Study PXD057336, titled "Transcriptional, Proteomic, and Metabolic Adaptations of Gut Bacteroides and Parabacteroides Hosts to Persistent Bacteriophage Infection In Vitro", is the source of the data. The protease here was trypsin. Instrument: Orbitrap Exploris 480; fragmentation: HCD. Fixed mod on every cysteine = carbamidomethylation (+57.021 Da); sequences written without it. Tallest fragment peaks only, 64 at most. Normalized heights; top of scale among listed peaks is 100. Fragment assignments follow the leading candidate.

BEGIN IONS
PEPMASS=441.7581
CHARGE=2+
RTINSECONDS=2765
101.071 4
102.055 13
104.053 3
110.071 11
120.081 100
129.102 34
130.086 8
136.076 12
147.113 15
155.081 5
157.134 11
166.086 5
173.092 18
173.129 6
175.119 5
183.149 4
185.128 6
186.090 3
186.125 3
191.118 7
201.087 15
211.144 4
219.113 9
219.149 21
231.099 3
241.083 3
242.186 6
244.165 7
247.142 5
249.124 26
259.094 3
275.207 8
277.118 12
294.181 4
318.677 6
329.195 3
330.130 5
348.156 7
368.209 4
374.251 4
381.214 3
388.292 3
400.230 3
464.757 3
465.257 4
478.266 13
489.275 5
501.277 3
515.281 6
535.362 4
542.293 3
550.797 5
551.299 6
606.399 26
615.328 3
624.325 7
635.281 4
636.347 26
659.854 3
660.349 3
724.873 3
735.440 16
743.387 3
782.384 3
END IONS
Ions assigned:
* 147.11 = y1 +K
* 275.21 = y2 +K
* 388.29 = y3 +L
* 535.36 = y4 +F
* 606.40 = y5 +A
* 735.44 = y6 +E
* 277.12 = b2 +FE
* 348.16 = b3 +A
* 129.10 = y1-18
* 130.09 = y1-17
* 249.12 = a2
* 102.06 = imm. E
* 120.08 = imm. F
Peptide call: FEAFLKK, probability 0.99
Modifications: none | Elemental formula: C44H67N9O10 | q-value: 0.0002 | Measured neutral mass: 881.502 Da | Residues the ladder does not order: none
Another precursor seems to contribute: IAEEAFATGKQHPSFK [z=4] - b2 185.13, y2 294.18, y3 381.21, y4 478.27, y5 615.33, y6 743.39